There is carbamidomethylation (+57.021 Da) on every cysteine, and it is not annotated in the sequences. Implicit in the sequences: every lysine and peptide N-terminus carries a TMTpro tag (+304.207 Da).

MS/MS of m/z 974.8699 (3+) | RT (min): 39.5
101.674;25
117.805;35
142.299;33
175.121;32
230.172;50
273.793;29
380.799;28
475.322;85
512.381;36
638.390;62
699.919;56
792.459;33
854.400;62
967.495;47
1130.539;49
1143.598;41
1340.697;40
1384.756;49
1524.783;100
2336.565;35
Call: GLYPGSSKPSPIYISSYSSPAR
Assignment confidence: very likely, 90%
PTMs: only the fixed ones
Elemental formula: C121[13C]14H210N28[15N]4O39
Precursor mass error: +3.2 ppm
Share of listed intensity explained: 61%
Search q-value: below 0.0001
From protein: Plakophilin-4 (Pkp4, Q68FH0)
Organism: Mus musculus
Precursor neutral mass: 2921.588 Da
Marked peaks:
y1: 175.121
y8: 854.400
y9: 967.495
y10: 1130.539
y12: 1340.697
y14: 1524.783
b2: 475.322
b3: 638.390
b5: 792.459
b8++: 699.919

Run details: Sample: Mus musculus. The protease used was trypsin. Analysis was carried out on Orbitrap Fusion Lumos.